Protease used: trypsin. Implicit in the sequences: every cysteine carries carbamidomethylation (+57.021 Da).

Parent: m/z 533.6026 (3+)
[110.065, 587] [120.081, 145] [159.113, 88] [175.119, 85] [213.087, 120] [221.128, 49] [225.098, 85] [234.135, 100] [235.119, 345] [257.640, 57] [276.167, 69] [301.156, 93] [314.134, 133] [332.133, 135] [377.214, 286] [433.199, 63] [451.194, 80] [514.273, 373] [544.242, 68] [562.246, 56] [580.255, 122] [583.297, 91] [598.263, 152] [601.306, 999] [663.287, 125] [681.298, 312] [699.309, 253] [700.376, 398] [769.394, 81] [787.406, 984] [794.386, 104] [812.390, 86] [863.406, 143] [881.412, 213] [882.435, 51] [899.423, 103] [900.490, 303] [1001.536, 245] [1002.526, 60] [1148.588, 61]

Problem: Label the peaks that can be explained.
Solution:
175.119,y1+
276.167,y2+
377.214,y3+
514.273,y4+
257.640,y4++
601.306,y5+
301.156,y5++
700.376,y6+
787.406,y7+
900.490,y8+
1001.536,y9+
235.119,b2+
451.194,b4+
598.263,b5+
699.309,b6+
812.390,b7+
899.423,b8+
583.297,y5-H2O+
769.394,y7-H2O+
332.133,b3-H2O+
580.255,b5-H2O+
681.298,b6-H2O+
794.386,b7-H2O+
881.412,b8-H2O+
213.087,int PD
225.098,int SH
314.134,int PDT
562.246,int PDTFT
120.081,imm. F

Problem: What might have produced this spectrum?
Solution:
1) HPDTFTLSVSHTTR, 0.99